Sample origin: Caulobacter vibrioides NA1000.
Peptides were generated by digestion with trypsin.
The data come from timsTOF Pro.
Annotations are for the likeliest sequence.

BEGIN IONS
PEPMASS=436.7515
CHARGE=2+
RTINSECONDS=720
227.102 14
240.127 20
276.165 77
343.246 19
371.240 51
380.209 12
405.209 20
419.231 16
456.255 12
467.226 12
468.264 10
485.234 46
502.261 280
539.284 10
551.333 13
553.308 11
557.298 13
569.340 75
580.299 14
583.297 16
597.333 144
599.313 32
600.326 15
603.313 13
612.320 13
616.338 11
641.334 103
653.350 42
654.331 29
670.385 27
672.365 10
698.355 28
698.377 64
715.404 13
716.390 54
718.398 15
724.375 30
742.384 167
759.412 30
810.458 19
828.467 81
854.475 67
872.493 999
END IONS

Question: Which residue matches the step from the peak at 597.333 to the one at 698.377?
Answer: Peak-to-peak difference 101.044; matches threonine (T), residue mass 101.048.

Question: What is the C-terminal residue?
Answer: Arginine [R].

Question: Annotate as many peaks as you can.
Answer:
y2: 276.165
y3: 405.209
y4: 502.261
y6: 759.412
y6^2: 380.209
b3: 371.240
b5: 597.333
b6: 698.377
y4-17: 485.234
y5-17: 641.334
y6-17: 742.384
a3: 343.246
a5: 569.340
a6: 670.385
precursor: 872.493

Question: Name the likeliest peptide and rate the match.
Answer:
1. LTRPETR - 0.99

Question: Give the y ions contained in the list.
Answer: y2, y3, y4 and y6.

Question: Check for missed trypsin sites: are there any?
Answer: Zero.

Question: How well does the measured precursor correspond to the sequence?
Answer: Expected m/z 436.7511; deviation +1.0 ppm.